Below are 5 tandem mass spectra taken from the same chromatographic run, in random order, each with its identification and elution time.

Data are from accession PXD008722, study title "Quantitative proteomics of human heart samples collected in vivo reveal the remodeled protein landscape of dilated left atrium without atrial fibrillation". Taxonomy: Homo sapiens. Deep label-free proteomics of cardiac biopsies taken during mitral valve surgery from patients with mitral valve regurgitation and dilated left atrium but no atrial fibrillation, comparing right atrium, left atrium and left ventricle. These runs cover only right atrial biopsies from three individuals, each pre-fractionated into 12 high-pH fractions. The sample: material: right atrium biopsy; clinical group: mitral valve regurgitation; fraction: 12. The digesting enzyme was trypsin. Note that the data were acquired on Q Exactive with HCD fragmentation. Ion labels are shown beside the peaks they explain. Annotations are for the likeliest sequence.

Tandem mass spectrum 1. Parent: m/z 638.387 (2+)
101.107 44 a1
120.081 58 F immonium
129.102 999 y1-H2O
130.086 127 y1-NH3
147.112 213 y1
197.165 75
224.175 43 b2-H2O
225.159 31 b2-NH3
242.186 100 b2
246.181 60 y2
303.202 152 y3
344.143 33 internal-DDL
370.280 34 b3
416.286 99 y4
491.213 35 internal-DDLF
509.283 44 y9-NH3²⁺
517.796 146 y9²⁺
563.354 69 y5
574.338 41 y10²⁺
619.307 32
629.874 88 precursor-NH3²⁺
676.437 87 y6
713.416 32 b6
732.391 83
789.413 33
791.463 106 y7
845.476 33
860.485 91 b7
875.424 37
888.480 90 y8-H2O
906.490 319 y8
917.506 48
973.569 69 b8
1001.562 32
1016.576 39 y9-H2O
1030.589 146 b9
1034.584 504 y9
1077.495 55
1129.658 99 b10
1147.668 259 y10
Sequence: KLKDDLFLGVK
Probability correct: 99%
Recorded at 32.3 min

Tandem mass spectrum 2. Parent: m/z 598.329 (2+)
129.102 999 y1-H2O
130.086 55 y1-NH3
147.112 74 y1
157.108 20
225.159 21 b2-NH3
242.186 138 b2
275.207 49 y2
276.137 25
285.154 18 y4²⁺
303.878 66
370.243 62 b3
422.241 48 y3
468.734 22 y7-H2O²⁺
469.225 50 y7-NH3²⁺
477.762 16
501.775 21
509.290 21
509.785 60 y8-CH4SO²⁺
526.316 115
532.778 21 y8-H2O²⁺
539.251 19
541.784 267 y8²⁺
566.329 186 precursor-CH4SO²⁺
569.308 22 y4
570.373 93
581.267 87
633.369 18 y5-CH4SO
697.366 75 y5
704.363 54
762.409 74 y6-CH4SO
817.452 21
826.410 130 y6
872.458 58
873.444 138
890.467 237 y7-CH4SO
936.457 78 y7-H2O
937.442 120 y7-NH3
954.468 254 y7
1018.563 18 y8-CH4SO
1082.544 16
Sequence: IKQEQFM(+15.99)KK
Probability correct: 99%
Recorded at 7.6 min

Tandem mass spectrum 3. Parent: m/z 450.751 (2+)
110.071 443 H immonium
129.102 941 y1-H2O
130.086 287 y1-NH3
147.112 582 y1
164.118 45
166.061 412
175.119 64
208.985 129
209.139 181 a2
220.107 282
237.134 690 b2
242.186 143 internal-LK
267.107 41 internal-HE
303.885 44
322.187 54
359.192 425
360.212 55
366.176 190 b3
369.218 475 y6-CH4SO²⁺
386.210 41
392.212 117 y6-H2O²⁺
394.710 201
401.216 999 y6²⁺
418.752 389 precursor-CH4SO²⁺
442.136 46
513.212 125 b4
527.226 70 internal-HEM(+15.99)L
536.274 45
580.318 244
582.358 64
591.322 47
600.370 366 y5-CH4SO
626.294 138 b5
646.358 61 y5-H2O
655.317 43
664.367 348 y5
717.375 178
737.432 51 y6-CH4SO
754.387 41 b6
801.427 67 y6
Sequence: VHEM(+15.99)LKK
Probability correct: 99%
Recorded at 0.1 min

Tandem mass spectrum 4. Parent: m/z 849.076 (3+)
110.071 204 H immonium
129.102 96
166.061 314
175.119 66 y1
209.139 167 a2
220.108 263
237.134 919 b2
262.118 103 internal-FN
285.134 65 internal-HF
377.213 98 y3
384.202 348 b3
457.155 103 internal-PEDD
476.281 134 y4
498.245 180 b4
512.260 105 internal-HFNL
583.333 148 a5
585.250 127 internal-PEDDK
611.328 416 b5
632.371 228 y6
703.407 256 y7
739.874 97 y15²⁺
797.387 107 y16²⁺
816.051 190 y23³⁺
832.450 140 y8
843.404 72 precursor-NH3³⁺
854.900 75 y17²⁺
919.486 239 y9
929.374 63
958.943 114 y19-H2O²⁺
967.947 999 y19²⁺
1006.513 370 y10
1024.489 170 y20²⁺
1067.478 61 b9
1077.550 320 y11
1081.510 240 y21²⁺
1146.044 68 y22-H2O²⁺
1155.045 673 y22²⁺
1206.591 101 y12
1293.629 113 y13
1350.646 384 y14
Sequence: VHFNLPEDDKGSEASSEAGVVTTR
Probability correct: 99%
Recorded at 35.2 min

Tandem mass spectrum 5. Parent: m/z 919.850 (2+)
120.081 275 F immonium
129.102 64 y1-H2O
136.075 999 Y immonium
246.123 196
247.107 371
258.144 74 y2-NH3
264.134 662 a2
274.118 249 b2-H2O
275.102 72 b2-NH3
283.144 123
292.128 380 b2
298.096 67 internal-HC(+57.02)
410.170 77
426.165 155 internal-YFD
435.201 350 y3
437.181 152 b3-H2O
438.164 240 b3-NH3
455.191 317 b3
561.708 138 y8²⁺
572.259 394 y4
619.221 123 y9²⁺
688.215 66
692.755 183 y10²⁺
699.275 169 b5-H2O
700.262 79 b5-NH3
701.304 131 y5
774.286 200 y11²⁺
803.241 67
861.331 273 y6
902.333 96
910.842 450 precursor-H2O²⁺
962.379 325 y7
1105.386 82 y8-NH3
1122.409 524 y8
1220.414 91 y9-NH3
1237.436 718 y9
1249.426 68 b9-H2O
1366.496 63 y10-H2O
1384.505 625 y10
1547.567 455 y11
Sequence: QYYFDC(+57.02)TC(+57.02)EHC(+57.02)QK
Probability correct: 99%
Recorded at 22.8 min